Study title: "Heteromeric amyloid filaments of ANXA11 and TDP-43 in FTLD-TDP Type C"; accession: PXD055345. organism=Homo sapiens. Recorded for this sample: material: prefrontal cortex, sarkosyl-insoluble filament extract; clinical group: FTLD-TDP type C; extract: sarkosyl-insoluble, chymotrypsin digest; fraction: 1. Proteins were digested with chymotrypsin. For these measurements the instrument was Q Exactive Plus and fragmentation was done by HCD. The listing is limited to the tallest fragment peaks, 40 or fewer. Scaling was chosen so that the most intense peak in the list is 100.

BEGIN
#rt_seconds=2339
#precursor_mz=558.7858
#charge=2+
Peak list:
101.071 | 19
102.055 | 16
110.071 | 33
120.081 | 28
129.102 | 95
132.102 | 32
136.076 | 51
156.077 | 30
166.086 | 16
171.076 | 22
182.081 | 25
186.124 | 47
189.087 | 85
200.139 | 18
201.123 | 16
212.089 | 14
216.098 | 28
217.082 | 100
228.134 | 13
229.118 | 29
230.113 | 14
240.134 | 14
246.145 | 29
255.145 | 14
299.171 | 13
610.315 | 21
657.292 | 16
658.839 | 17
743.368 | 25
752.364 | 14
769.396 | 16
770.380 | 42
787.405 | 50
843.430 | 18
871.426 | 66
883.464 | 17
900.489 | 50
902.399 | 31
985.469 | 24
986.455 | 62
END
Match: SELGREAQNL
Reliability: 0.99
Mods: none
Calculated monoisotopic mass: 1115.5571 Da
Precursor error: -0.0 ppm
Intensity explained: 50%
Cleavages seen: 5 of 9
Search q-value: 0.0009
From protein: Isoleucine--tRNA ligase, mitochondrial (IARS2, Q9NSE4)
Protein positions: 166-175
Protein's organism: Homo sapiens
Annotation: immonium Q (101.07), immonium E (102.06), y1 (132.10), a2 (189.09), b2 (217.08), y2-H2O (228.13), y2-NH3 (229.12), y2 (246.15), b7 (743.37), y7-H2O (769.40), y7-NH3 (770.38), y7 (787.41), a8 (843.43), b8 (871.43), y8-NH3 (883.46), y8 (900.49), b9 (985.47)